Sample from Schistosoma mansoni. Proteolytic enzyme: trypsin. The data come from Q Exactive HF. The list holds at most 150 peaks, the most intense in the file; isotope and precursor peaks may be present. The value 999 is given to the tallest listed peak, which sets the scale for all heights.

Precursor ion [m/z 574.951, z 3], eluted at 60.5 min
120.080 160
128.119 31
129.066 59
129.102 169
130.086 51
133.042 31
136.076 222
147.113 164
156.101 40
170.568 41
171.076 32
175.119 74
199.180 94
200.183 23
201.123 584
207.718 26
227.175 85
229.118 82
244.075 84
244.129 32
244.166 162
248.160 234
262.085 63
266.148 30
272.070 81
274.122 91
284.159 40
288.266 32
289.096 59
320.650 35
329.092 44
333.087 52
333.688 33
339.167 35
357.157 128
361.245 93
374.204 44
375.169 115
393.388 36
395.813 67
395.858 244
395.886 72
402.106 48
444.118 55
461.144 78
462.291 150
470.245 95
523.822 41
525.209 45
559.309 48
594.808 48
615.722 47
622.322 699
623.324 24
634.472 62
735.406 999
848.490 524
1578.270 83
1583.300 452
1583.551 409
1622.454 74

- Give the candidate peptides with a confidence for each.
  DIQC(cam)GDSVIIC(cam)TITK, probability 99%

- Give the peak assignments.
  y_1-H2O: 129.102
y_1-NH3: 130.086
Imm-C(cam): 133.042
y_1: 147.113
int(II-CO): 199.180
int(II-CO)+i: 200.183
a_2: 201.123
int(II): 227.175
b_2: 229.118
int(C(cam)T-H2O): 244.075
y_2: 248.160
int(C(cam)T): 262.085
int(IC(cam)): 274.122
int(QC(cam)): 289.096
int(C(cam)GD): 333.087
b_3-H2O: 339.167
int(IC(cam)T-H2O): 357.157
y_3: 361.245
int(IC(cam)T): 375.169
int(QC(cam)GD): 461.144
y_4: 462.291
y_5: 622.322
y_5+i: 623.324
y_6: 735.406
y_7: 848.490

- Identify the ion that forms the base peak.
  Assignment for m/z 735.406: y_6, i.e. the last 6 residues (ICTITK), charge 1+.